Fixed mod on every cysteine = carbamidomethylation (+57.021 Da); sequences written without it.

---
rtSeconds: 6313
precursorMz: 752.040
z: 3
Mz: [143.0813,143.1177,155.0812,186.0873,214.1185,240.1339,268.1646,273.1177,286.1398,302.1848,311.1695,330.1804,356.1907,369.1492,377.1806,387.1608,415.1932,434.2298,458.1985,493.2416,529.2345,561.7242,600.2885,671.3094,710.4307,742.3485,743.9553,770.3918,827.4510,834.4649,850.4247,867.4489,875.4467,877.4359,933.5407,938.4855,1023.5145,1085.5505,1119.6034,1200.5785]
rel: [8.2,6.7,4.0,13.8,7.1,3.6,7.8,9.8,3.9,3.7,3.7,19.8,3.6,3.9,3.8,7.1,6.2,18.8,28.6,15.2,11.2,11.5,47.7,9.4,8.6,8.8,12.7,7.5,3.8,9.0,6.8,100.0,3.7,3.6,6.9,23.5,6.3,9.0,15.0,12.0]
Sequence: [Carbamyl]-AASNAAAAAAAGLDFAPGLPCAPR - 99%
Chemical formula: C96H152N30O31S; Share of listed intensity explained: 70%; Bond coverage: 13 of 23; Protein: Homeobox protein unc-4 homolog (UNCX, A6NJT0); Location: 347-370; Organism: Homo sapiens; Observed mass: 2253.098 Da; Stretches of unproven order: A1-A2, A10-L13, G18-L19, P20-R24
Fragment ions:
mz,ion
143.08,AA internal
155.08,PG internal
186.09,b2
214.12,AAA internal
268.16,PGL internal
273.12,b3
286.14,GLD internal
369.15,b4-H2O
387.16,b4
434.23,y8^2
458.20,b5
529.23,b6
600.29,y5
671.31,b8
742.35,b9
770.39,y7
850.42,y8-NH3
867.45,y8
938.49,y9
1085.55,y10
1200.58,y11

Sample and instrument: The specimen is from Homo sapiens. Experimental condition: strain: NB4; material: cells; medium: RPMI-1640; method: label-free nanoLC-MS/MS, Q Exactive, Top10 HCD. Digested with trypsin. Fragmentation mode: HCD.